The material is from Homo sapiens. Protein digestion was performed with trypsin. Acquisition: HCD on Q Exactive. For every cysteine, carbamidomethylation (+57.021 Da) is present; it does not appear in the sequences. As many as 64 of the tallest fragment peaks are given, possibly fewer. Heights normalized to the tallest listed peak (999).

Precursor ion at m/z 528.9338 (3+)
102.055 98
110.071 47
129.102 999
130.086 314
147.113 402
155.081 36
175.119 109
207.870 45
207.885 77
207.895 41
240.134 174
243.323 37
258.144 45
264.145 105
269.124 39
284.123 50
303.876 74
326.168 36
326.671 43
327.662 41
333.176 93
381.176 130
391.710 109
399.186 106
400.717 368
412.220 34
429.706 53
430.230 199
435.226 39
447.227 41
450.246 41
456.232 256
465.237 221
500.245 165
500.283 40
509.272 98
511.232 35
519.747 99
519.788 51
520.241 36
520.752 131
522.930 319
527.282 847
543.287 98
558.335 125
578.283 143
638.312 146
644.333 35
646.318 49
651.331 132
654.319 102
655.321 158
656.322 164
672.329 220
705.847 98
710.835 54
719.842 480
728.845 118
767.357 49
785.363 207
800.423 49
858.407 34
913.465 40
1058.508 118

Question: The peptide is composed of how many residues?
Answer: Length: 13 residues.

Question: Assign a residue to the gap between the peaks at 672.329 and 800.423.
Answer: For a gap of 128.094, the match is lysine (K), with residue mass 128.095.

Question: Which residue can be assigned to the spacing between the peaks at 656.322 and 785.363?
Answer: The two peaks differ by 129.041; this matches glutamate (E), residue mass 129.043.

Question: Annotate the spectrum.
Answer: 147.113 y1; 333.176 y3; 672.329 y6; 800.423 y7; 400.717 y7++; 465.237 y8++; 656.322 b5; 785.363 b6; 913.465 b7; 655.321 b11++; 719.842 b12++; 129.102 y1-H2O; 130.086 y1-NH3; 258.144 y2-H2O; 654.319 y6-H2O; 327.662 y6-H2O++; 391.710 y7-H2O++; 456.232 y8-H2O++; 638.312 b5-H2O; 767.357 b6-H2O; 646.318 b11-H2O++; 710.835 b12-H2O++; 522.930 parent-H2O+++; 102.055 Imm-E; 110.071 Imm-H

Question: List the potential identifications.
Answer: SFQRHEKTHTGEK (firm, 99%)

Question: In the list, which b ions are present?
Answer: b5, b6, b7, b11 and b12.

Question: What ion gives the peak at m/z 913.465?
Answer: Identity of m/z 913.465: b7 - the first 7 residues (SFQRHEK), charge 1+.

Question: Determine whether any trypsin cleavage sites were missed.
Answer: After R4 and K7; 2 in total.